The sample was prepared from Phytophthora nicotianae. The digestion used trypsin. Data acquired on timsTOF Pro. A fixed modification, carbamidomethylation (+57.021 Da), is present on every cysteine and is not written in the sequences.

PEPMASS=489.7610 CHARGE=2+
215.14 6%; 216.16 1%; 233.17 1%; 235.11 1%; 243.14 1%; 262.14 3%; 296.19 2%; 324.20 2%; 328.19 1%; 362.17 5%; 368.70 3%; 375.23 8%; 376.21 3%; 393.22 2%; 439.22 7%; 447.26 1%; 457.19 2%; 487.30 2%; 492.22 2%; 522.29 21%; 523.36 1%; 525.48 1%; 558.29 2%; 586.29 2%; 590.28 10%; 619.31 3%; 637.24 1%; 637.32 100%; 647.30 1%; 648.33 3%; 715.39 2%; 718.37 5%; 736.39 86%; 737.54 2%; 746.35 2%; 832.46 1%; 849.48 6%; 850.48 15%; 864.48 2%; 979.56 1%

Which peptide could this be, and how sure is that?
ELVDFLDK (0.99)

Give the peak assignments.
| m/z | ion |
|---|---|
| 262.14 | y2 |
| 375.23 | y3 |
| 522.29 | y4 |
| 637.32 | y5 |
| 736.39 | y6 |
| 368.70 | y6^2+ |
| 849.48 | y7 |
| 243.14 | b2 |
| 619.31 | y5-H2O |
| 718.37 | y6-H2O |
| 832.46 | y7-NH3 |
| 324.20 | b3-H2O |
| 439.22 | b4-H2O |
| 586.29 | b5-H2O |
| 215.14 | a2 |
| 328.19 | internal LVD |
| 362.17 | internal VDF |

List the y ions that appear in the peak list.
y2, y3, y4, y5, y6 and y7.

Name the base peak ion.
The peak at m/z 637.32 comes from y5, that is, the last 5 residues (DFLDK), charge 1+.

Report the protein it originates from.
Glutathione peroxidase (L917_00117, W2M4D6), residues 59 to 66; the same sequence is also encoded elsewhere (other genes: 4).